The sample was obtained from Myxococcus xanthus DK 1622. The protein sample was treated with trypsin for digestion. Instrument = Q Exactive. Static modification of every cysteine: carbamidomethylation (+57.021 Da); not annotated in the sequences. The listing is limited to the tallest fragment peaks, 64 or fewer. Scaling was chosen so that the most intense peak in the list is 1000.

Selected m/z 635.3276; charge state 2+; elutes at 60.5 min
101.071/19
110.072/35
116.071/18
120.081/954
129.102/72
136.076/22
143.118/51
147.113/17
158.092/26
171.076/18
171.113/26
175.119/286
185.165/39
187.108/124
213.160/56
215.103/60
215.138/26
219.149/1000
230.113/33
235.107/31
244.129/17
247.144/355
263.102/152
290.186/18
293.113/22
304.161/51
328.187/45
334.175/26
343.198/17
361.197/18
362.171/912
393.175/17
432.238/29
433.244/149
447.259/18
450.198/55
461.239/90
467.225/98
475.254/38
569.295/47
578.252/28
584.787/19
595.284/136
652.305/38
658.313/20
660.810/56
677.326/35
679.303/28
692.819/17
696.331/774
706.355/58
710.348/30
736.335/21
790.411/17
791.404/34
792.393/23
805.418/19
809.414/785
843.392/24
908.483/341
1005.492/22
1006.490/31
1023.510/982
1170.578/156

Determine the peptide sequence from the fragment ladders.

In neutral form, the 2+ precursor at m/z 635.3276 has a mass of 1268.641 Da.

y series read C-terminus first; origin at water plus a proton (19.018):
y1 175.119: +156.101 = R
y2 304.161: +129.042 = E
y3 467.225: +163.064 = Y
y4 595.284: +128.059 = Q
y5 696.331: +101.047 = T
y6 809.414: +113.083 = L/I
y7 908.483: +99.069 = V
y8 1023.510: +115.027 = D
y9 1170.578: +147.068 = F
Subtract the last y ion from the whole peptide (MH+): 99.07 = V

b ladder, read from the N-terminal end, beginning with a proton (1.007):
b2 247.144: +246.137 = perhaps F + V (order unknown)
b3 362.171: +115.027 = D
b4 461.239: +99.068 = V

The assignment is VFDVITQYER, and calculation gives its mass as 1268.640 Da. Note that the steps do not separate L from I.

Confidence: 99%
Ions assigned: imm(Q) (101.071); imm(F) (120.081); imm(Y) (136.076); y1-NH3+ (158.092); y1+ (175.119); internal-VI-CO (185.165); internal-DV-CO (187.108); internal-VI (213.160); internal-DV (215.103); internal-IT (215.138); a2+ (219.149); internal-TQ (230.113); internal-FD-CO (235.107); b2+ (247.144); internal-FD (263.102); internal-YE (293.113); y2+ (304.161); internal-DVI (328.187); a3+ (334.175); internal-ITQ (343.198); b3+ (362.171); internal-TQY (393.175); a4+ (433.244); y3-NH3+ (450.198); b4+ (461.239); y3+ (467.225); internal-FDVI (475.254); y4-NH3+ (578.252); y4+ (595.284); y5-NH3+ (679.303); y5+ (696.331); y6-H2O+ (791.404); y6-NH3+ (792.393); y6+ (809.414); y7+ (908.483); y8-H2O+ (1005.492); y8-NH3+ (1006.490); y8+ (1023.510); y9+ (1170.578)